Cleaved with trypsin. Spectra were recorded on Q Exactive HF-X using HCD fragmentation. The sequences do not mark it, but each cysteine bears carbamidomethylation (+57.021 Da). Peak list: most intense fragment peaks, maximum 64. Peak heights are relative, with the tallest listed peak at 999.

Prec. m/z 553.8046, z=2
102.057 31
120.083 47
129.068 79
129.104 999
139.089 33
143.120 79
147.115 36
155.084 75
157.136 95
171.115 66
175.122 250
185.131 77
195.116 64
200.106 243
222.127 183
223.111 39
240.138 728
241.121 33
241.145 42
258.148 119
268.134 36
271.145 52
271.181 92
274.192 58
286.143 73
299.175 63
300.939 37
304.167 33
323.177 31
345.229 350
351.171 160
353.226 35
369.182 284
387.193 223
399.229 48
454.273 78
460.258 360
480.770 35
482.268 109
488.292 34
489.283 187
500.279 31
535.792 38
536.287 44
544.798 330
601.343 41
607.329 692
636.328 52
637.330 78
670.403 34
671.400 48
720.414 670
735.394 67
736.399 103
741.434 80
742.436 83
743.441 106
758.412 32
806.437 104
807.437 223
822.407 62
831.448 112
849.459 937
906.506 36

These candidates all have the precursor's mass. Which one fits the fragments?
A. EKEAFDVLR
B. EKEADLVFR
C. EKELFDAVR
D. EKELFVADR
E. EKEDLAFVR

EKELFDAVR, choice C. Counting the matched b and y ions gives 6 for A, 6 for B, 12 for C, 10 for D and 7 for E.

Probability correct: 0.99
Fragment assignments: a_1 (102.057) | Imm-F (120.083) | AV-CO internal (143.120) | AV internal (171.115) | y_1 (175.122) | b_2-H2O (240.138) | b_2-NH3 (241.121) | b_2 (258.148) | y_2 (274.192) | DAV internal (286.143) | y_5^2 (304.167) | y_3 (345.229) | b_3-H2O (369.182) | b_3 (387.193) | y_4 (460.258) | y_8-NH3^2 (480.770) | b_4-H2O (482.268) | y_8^2 (489.283) | b_4 (500.279) | precursor-H2O^2 (544.798) | y_5 (607.329) | y_6 (720.414) | y_7-H2O (831.448) | y_7 (849.459)